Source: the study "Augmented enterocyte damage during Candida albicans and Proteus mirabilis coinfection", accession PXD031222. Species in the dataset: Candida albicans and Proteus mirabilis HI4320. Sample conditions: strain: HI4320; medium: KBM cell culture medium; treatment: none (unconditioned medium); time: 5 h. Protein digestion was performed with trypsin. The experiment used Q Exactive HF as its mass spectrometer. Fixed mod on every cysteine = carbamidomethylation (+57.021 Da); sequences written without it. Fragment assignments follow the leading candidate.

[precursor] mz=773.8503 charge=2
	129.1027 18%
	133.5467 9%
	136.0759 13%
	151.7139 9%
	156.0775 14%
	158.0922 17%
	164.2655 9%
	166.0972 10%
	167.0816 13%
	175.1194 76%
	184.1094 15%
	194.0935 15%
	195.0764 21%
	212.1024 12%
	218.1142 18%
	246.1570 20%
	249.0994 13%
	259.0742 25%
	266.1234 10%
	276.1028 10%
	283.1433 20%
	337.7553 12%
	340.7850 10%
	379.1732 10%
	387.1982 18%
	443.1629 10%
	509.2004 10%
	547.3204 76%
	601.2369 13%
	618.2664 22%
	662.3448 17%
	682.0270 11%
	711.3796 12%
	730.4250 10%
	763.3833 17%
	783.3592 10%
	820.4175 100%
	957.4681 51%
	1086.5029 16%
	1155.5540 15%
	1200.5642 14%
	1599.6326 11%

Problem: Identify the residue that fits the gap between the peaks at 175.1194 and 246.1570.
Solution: Subtraction gives 71.0376, which matches the residue mass of alanine (A) (71.0371).

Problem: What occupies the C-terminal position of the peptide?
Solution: Arginine, i.e. R.

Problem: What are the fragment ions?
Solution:
y8	820.4175
y1	175.1194
y5	547.3204
y9	957.4681
b2-NH3	259.0742
y2	246.1570
y6	662.3448
y1-NH3	158.0922
y7	763.3833
y10	1086.5029
y11	1200.5642
b2-CH4SO	212.1024
b4-H2O	443.1629
b2	276.1028

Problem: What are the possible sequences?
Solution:
1. QM[+15.9949]ANEHGTDTSIAR (prob. 99%)